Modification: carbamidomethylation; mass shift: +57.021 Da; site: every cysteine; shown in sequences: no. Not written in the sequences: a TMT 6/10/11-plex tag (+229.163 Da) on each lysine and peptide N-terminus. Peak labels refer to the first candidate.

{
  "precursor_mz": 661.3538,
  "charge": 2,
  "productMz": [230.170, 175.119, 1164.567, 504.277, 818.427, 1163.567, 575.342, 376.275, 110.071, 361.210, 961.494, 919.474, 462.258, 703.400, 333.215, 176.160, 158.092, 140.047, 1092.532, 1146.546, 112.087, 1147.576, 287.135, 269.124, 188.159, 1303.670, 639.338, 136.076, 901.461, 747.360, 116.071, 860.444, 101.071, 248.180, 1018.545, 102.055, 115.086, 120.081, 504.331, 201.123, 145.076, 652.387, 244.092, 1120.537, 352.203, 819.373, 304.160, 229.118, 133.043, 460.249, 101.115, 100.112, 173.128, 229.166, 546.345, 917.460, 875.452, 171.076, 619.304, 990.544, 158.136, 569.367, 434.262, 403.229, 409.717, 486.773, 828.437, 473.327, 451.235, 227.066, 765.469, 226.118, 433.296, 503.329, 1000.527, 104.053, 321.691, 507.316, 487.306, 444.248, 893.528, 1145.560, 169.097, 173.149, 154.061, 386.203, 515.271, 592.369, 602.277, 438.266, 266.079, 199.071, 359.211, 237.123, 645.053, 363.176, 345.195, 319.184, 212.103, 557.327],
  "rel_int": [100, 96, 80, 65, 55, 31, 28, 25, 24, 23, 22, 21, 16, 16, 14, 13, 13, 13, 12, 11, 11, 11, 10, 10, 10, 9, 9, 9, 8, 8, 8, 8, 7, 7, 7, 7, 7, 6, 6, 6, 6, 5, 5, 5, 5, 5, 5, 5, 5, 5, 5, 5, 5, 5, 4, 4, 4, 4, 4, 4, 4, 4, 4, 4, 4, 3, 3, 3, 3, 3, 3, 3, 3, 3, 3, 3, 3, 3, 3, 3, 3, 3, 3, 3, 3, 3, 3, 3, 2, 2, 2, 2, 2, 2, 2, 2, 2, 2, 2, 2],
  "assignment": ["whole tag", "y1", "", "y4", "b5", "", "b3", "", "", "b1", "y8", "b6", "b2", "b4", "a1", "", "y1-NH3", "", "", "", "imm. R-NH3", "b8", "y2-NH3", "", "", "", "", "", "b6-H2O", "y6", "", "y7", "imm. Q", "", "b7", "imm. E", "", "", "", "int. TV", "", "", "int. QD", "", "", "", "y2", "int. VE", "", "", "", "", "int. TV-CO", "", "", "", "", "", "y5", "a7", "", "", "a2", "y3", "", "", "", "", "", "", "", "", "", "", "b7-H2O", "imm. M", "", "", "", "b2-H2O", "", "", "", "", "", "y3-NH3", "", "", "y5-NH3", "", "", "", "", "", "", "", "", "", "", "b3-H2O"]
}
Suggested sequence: MTIQDTVER [very strong, 99%]
Bond coverage: 8 of 8 | From protein: Interferon-related developmental regulator 2 (NEMVEDRAFT_v1g80075, A7RG11) | Location: 30-38 | Species: Nematostella vectensis | Observed mass: 1320.693 Da | Stretches of unproven order: none

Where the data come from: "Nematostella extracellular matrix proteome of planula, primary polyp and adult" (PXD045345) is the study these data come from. Organism(s): Nematostella vectensis. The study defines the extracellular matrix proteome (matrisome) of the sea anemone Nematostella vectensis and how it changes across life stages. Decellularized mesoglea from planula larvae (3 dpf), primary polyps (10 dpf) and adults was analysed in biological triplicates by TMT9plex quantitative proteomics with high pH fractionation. Conditions of this sample: material: decellularized mesoglea (extracellular matrix). Digestion enzyme: trypsin. Note that the instrument was Q Exactive.